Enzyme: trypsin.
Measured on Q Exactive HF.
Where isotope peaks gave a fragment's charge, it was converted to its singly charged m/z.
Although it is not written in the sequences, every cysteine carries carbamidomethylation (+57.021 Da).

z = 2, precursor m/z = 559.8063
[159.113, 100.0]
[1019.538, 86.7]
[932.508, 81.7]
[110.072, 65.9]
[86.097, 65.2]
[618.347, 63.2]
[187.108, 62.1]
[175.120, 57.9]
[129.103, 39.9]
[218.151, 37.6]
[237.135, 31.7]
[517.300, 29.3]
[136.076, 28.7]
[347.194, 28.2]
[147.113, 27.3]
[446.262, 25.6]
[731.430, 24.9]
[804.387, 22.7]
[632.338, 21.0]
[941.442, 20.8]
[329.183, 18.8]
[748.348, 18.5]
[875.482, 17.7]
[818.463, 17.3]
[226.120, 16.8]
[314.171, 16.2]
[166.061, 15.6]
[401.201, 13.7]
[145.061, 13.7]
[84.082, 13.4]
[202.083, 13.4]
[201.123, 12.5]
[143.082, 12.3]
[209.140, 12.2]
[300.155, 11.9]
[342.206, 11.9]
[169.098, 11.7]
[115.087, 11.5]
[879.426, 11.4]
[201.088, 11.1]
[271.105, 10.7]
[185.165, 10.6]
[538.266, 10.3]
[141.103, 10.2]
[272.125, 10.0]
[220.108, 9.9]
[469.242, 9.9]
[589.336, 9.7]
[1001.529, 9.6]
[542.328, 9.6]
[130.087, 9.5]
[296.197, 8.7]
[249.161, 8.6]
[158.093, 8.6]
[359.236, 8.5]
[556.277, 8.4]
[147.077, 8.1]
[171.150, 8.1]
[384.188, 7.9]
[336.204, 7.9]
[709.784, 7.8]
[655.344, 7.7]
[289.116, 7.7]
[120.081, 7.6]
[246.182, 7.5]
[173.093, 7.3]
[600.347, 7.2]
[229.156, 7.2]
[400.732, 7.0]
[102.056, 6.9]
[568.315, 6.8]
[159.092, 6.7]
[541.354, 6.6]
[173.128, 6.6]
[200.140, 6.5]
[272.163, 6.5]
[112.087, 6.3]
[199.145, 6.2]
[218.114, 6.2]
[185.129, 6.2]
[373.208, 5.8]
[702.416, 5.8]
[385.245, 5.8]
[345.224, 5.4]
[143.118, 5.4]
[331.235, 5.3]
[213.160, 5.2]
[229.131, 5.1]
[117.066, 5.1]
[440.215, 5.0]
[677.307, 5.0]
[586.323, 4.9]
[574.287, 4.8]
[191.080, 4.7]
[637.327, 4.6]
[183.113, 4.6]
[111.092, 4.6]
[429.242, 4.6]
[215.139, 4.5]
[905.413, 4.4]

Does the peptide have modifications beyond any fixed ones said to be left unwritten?
No reportable modification.

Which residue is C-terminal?
Lysine (K)

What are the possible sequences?
1. VSGGSLTAVEAK - confident, 99%

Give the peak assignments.
y1 (147.113) | y2 (218.151) | y3 (347.194) | y4 (446.262) | y5 (517.300) | y6 (618.347) | y7 (731.430) | y8 (818.463) | y9 (875.482) | y10 (932.508) | y11 (1019.538) | b2 (187.108) | y1-H2O (129.103) | y1-NH3 (130.087) | y2-H2O (200.140) | y2-NH3 (201.123) | y3-H2O (329.183) | y8-H2O^2 (400.732) | y11-H2O (1001.529) | b2-H2O (169.098) | b3-H2O (226.120) | b8-H2O (655.344) | a2 (159.113) | internal SG-CO (117.066) | internal SG (145.061) | internal TA (173.093) | internal EA (201.088) | internal SGG (202.083) | internal LT (215.139) | internal TAV (272.163) | internal SGGS (289.116) | internal AVE (300.155) | internal SLTA (373.208) | internal LTAV (385.245) | internal TAVE (401.201) | immonium K-NH3 (84.082) | immonium L/I (86.097) | immonium E (102.056)

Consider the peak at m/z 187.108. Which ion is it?
m/z 187.108 is b2: the first 2 residues (VS), charge 1+.

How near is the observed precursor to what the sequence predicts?
With a calculated m/z of 559.8062, the error comes to +0.1 ppm.